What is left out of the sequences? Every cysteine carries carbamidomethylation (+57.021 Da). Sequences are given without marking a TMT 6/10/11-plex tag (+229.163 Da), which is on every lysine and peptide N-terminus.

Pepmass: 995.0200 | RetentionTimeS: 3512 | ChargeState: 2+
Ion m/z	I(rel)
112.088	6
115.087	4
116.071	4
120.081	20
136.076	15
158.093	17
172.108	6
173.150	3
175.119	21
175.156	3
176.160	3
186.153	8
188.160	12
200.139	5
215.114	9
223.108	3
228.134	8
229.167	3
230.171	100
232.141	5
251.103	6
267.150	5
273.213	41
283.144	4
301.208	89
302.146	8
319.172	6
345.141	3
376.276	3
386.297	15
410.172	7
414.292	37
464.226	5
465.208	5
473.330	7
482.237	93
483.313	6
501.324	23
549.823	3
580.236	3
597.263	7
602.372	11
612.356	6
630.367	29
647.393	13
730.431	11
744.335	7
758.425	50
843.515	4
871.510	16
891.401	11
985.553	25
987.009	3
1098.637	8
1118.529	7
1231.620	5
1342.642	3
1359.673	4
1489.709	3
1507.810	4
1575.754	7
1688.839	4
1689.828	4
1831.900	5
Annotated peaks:
* 112.088 = Imm-R-NH3
* 120.081 = Imm-F
* 136.076 = Imm-Y
* 158.093 = y1-NH3+
* 175.119 = y1+
* 200.139 = int IN-CO
* 215.114 = y2-NH3+
* 223.108 = int YS-CO
* 228.134 = int IN
* 230.171 = intact tag
* 232.141 = y2+
* 251.103 = int YS
* 273.213 = a1+
* 301.208 = b1+
* 302.146 = y3-NH3+
* 319.172 = y3+
* 345.141 = int SEQ
* 386.297 = a2+
* 410.172 = int FFD
* 414.292 = b2+
* 464.226 = y4-H2O+
* 465.208 = y4-NH3+
* 473.330 = a3+
* 482.237 = y4+
* 483.313 = b3-H2O+
* 501.324 = b3+
* 580.236 = y5-NH3+
* 597.263 = y5+
* 602.372 = a4+
* 612.356 = b4-H2O+
* 630.367 = b4+
* 730.431 = a5+
* 744.335 = y6+
* 758.425 = b5+
* 843.515 = a6+
* 871.510 = b6+
* 891.401 = y7+
* 985.553 = b7+
* 1098.637 = b8+
* 1118.529 = y9+
* 1231.620 = y10+
* 1342.642 = y11-NH3+
* 1359.673 = y11+
* 1507.810 = b11+
* 1575.754 = y13+
* 1688.839 = y14+
What it could be:
1. ALSEQINIFFDYSGR (0.99)
Modified residues: only the fixed ones
Chemical formula: C88[13C]4H138N21[15N]O27
Monoisotopic mass: 1988.0206 Da
Explained intensity: 90%
Backbone bonds with an ion: 14 of 14
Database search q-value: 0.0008
Species: Mus musculus
Order not shown by the fragments: none

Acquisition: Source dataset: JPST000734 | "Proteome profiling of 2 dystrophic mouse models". The sample was taken from Mus musculus. The sample: strain: C57BL/6 background; material: tibialis anterior muscle; health: mixed: healthy and Duchenne muscular dystrophy models; multiplexed genotypes: wild type, mdx, mdx52 (3 mice each); fraction: IEF fraction 33. Enzymatic digestion was performed using trypsin. Instrument used: Q Exactive. Fragmentation used: HCD.